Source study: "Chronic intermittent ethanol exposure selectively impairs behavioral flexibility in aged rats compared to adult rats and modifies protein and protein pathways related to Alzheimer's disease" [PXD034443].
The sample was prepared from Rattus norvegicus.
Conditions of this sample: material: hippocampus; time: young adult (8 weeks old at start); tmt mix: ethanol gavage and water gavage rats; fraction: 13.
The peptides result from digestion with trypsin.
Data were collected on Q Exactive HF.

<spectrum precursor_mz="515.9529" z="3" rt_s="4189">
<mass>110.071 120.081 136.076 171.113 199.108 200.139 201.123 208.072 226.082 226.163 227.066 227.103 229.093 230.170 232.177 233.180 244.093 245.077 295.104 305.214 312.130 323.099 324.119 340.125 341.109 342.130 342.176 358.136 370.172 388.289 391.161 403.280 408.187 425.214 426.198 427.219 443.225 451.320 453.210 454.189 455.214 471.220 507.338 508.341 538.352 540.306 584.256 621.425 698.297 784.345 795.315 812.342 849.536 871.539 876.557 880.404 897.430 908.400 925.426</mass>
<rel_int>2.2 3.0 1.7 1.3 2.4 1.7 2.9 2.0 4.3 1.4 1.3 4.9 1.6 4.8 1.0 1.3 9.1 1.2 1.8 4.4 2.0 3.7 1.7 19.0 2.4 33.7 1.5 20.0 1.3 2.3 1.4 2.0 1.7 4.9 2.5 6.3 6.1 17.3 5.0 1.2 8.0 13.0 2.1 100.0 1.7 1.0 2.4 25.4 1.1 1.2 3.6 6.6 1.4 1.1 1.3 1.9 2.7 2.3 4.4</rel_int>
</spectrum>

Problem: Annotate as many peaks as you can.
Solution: 451.320 y1 +K(tmtpro), 226.163 y1²⁺, 508.341 y2 +G, 621.425 y3 +L, 849.536 y5 +DI, 244.093 b2 +EN, 358.136 b3 +N, 471.220 b4 +L, 812.342 b7 +PED, 925.426 b8 +I, 226.082 b2-H2O, 227.066 b2-NH3, 340.125 b3-H2O, 341.109 b3-NH3, 453.210 b4-H2O, 454.189 b4-NH3, 795.315 b7-NH3, 908.400 b8-NH3, 443.225 a4, 784.345 a7, 897.430 a8, 171.113 internal LG, 199.108 internal PE-CO, 227.103 internal PE, 229.093 internal NN, 245.077 internal ED, 324.119 internal PED-H2O, 342.130 internal PED, 342.176 internal NNL, 455.214 internal LPED, 305.214 intact tag

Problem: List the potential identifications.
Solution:
  ENNLPEDILGK(tmtpro): 99%

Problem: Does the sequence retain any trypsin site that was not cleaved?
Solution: None present.